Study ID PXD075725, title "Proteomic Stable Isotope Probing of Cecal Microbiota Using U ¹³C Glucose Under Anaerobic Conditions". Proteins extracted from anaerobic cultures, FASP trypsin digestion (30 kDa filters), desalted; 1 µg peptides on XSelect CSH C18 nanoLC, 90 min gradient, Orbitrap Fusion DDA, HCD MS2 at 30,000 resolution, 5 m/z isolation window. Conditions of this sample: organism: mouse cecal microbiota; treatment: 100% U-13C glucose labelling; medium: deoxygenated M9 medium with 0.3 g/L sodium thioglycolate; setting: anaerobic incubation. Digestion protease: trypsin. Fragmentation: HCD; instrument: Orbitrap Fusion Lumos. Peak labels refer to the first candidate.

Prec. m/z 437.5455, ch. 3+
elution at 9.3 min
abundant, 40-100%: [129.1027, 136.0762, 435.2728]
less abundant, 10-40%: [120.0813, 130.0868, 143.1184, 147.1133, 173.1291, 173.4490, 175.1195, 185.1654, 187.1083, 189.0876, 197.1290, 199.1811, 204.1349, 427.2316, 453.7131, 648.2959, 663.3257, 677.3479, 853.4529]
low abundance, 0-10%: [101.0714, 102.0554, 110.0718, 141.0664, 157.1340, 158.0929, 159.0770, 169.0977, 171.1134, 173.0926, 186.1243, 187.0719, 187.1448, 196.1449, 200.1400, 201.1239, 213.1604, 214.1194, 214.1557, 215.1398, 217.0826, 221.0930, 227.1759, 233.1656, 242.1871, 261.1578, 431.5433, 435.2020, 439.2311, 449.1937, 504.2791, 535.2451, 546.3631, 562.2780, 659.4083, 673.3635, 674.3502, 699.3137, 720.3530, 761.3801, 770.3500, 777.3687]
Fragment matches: a1 at 101.07, immonium E at 102.06, y1-H2O at 129.10, y1-NH3 at 130.09, immonium Y at 136.08, y1 at 147.11, y2-H2O at 186.12, y2-NH3 at 187.11, y2 at 204.13, a2 at 214.16, p-H2O 3+ at 431.54, y9 2+ at 453.71, y5 at 504.28, y10 2+ at 535.25, y7 at 720.35
Proposed peptides:
  QLYGESEGKDGK, 0.99
Formula: C55H87N15O22; Precursor error: -0.3 ppm; Backbone bonds with an ion: 6 of 11; Neutral mass: 1309.615 Da; Order not fixed by the main ion series: Q1-L2, G4-E5, S6-E7, G8-D10